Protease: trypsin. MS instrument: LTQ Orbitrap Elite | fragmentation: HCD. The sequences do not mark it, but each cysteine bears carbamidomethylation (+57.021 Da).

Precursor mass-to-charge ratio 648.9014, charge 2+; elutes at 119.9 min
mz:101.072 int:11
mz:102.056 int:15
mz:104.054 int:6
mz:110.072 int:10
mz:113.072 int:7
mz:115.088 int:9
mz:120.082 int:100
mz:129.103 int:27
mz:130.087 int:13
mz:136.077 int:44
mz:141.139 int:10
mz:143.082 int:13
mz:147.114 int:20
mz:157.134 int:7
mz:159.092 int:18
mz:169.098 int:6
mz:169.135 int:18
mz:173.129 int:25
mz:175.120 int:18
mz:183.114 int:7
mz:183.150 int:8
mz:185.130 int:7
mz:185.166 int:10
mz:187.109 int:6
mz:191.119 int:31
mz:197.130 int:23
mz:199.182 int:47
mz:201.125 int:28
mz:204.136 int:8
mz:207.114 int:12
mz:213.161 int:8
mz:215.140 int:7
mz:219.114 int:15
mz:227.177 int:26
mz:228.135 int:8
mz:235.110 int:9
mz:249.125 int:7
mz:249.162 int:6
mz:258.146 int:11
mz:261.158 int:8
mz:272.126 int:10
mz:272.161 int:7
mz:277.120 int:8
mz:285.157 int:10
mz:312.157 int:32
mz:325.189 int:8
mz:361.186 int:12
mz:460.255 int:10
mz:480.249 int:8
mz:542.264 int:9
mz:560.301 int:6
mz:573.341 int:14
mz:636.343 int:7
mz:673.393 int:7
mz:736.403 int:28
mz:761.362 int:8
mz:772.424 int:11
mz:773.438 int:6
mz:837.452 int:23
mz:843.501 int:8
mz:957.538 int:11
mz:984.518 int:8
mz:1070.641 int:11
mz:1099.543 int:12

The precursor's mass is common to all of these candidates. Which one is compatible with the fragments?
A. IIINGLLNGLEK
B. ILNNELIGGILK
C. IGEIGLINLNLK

A, peptide IIINGLLNGLEK.

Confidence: 99%
Explained peaks: a2 (199.18); y1-18 (129.10); b2 (227.18); y1 (147.11); Imm-E (102.06); y1-17 (130.09); y10 (1070.64); y2-18 (258.15); y9 (957.54); y8 (843.50); y6 (673.39); y5 (560.30)